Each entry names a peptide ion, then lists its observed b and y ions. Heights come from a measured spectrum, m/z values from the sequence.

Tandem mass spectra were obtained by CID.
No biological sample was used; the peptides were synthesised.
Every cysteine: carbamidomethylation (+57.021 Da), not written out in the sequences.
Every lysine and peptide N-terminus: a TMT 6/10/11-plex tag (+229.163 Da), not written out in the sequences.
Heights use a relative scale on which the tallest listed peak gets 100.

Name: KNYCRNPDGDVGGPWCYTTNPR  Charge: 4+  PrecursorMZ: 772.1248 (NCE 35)
	[272.1717 7] y2
	[351.2392 2] b2^2
	[386.2146 6] y3
	[394.2269 2] b5^3
	[432.7708 4] b3^2
	[456.2056 2] y7^2
	[464.5921 2] b7^3
	[487.2623 14] y4
	[502.9344 24] b8^3
	[512.7861 2] b4^2
	[521.9416 2] b9^3
	[549.2453 3] y8^2
	[560.2839 41] b10^3
	[587.4281 5] b1
	[588.3100 38] y5
	[590.8367 3] b5^2
	[593.3067 14] b11^3
	[597.7717 29] y9^2
	[612.3138 13] b12^3
	[626.2824 12] y10^2
	[631.3210 50] b13^3
	[647.8582 6] b6^2
	[654.7932 5] y11^2
	[663.6719 45] b14^3
	[687.9780 3] y18^3
	[696.3845 2] b7^2
	[701.4710 4] b2
	[704.3273 7] y12^2
	[725.6984 21] b15^3
	[751.3734 68] y6
	[753.8980 36] b8^2
	[761.8408 2] y13^2
	[779.0419 18] b16^3
	[782.4088 3] b9^2
	[790.3516 2] y14^2
	[795.6760 1] y20^3
	[833.3964 19] b17^3
	[839.9222 44] b10^2
	[847.8650 1] y15^2
	[864.5344 3] b3
	[867.0789 12] b18^3
	[889.4564 25] b11^2
	[896.3914 4] y16^2
	[900.7615 6] b19^3
	[911.4040 51] y7
	[917.9672 38] b12^2
	[938.7758 21] b20^3
	[946.4779 100] b13^2
	[953.4128 2] y17^2
	[971.1267 4] b21^3
	[995.0043 3] b14^2
	[1024.5651 1] b4
	[1031.4634 1] y18^2
	[1088.0439 23] b15^2
	[1097.4833 13] y8
	[1168.0592 5] b16^2
	[1194.5360 7] y9
	[1250.0319 2] y21^2
	[1251.5575 2] y10
	[1308.5790 5] y11
	[1407.6473 5] y12
	[1579.6958 4] y14

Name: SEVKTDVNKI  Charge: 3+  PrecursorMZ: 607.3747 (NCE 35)
	[317.2022 2] b1
	[446.2448 7] b2
	[451.7892 6] b4^2
	[489.3598 4] y2
	[502.3130 3] b5^2
	[545.3132 3] b3
	[559.8265 100] b6^2
	[603.4027 1] y3
	[638.4055 5] y7^2
	[666.3822 3] b8^2
	[687.9397 16] y8^2
	[702.4711 56] y4
	[752.4610 7] y9^2
	[817.4981 4] y5
	[918.5458 3] y6
	[1118.6458 2] b6

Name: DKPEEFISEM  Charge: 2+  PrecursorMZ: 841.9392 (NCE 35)
	[345.1971 18] b1
	[366.1329 1] y3
	[529.3001 40] b5^2
	[602.8344 92] b6^2
	[659.3764 98] b7^2
	[702.4550 45] b2
	[767.4137 100] b9^2
	[928.5504 5] b4
	[981.4234 4] y8
	[1057.5930 7] b5
	[1204.6614 8] b6
	[1317.7455 9] b7
	[1338.6813 19] y9
	[1404.7775 1] b8

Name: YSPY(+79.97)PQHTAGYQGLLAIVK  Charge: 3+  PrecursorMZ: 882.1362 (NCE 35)
	[330.2363 1] y4^2
	[376.2757 43] y1
	[393.2336 11] b1
	[471.8311 2] y7^2
	[475.3441 50] y2
	[480.2656 24] b2
	[535.8604 2] y8^2
	[577.3184 6] b3
	[588.4282 51] y3
	[591.7628 8] b7^2
	[617.3920 4] y9^2
	[642.2866 19] b8^2
	[645.9028 5] y10^2
	[659.4653 76] y4
	[677.8052 12] b9^2
	[681.4213 3] y11^2
	[706.3159 15] b10^2
	[731.9452 6] y12^2
	[772.5494 57] y5
	[787.8475 20] b11^2
	[800.4746 21] y13^2
	[820.3480 21] b4
	[851.8768 100] b12^2
	[864.5039 62] y14^2
	[885.6335 2] y6
	[913.0303 15] y15^2
	[917.4008 2] b5
	[936.9296 81] b14^2
	[942.6549 49] y7
	[993.4716 94] b15^2
	[1028.9902 96] b16^2
	[1034.5452 11] y16^2
	[1045.4594 13] b6
	[1070.7135 20] y8
	[1083.0715 26] y17^2
	[1085.5322 62] b17^2
	[1126.5875 16] y18^2
	[1135.0664 41] b18^2
	[1182.5182 7] b7
	[1233.7769 10] y9
	[1283.5659 2] b8
	[1290.7983 22] y10
	[1354.6030 2] b9
	[1361.8354 12] y11
	[1411.6245 1] b10
	[1462.8831 7] y12
	[1574.6879 1] b11

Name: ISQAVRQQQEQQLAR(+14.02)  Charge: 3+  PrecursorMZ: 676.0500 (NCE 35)
	[189.1346 1] y1
	[260.1717 3] y2
	[315.1901 11] y5^2
	[343.2543 16] b1
	[373.2558 4] y3
	[430.2863 7] b2
	[442.7794 13] b6^2
	[443.7407 11] y7^2
	[501.3144 9] y4
	[506.8087 6] b7^2
	[507.7700 5] y8^2
	[558.3448 19] b3
	[570.8380 19] b8^2
	[571.7993 9] y9^2
	[629.3729 69] y5
	[634.8672 14] b9^2
	[649.8499 11] y10^2
	[699.3885 62] b10^2
	[728.4504 24] b5
	[734.9026 9] y12^2
	[758.4155 15] y6
	[763.4178 42] b11^2
	[798.9319 3] y13^2
	[827.4471 100] b12^2
	[842.4479 89] y14^2
	[884.5515 61] b6
	[886.4741 17] y7
	[919.5078 68] b14^2
	[1014.5327 7] y8
	[1140.6687 2] b8
	[1142.5913 8] y9
	[1397.7699 1] b10
	[1683.8885 1] y14

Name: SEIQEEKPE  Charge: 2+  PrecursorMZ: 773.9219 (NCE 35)
	[317.2022 3] b1
	[446.2448 15] b2
	[559.3289 10] b3
	[602.3711 11] y3
	[615.8244 1] y8^2
	[651.8689 100] b7^2
	[687.3875 9] b4
	[700.3953 4] b8^2
	[731.4137 11] y4
	[816.4301 12] b5
	[860.4563 7] y5
	[945.4727 20] b6
	[988.5148 7] y6
	[1101.5989 9] y7
	[1230.6415 3] y8
	[1302.7306 2] b7

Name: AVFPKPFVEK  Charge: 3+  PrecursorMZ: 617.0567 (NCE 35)
	[301.2073 10] b1
	[376.2757 12] y1
	[400.2757 16] b2
	[424.7576 1] y5^2
	[501.3311 65] b5^2
	[505.3183 12] y2
	[547.3442 21] b3
	[549.8574 2] b6^2
	[603.3865 3] y6^2
	[604.3867 9] y3
	[623.3916 7] b7^2
	[651.9129 51] y7^2
	[672.9258 15] b8^2
	[725.4471 34] y8^2
	[737.4471 18] b9^2
	[751.4551 5] y4
	[774.9813 22] y9^2
	[848.5079 100] y5
	[1001.6548 2] b5

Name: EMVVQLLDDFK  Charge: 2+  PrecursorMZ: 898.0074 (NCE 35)
	[359.2128 17] b1
	[376.2757 12] y1
	[490.2533 30] b2
	[523.3442 100] y2
	[589.3217 49] b3
	[638.3711 58] y3
	[688.3901 42] b4
	[753.3980 29] y4
	[816.4487 46] b5
	[866.4821 35] y5
	[929.5328 33] b6
	[979.5662 27] y6
	[1042.6168 23] b7
	[1107.6248 20] y7
	[1157.6438 47] b8
	[1206.6931 39] y8
	[1272.6707 64] b9
	[1305.7616 12] y9
	[1419.7391 9] b10
	[1436.8020 16] y10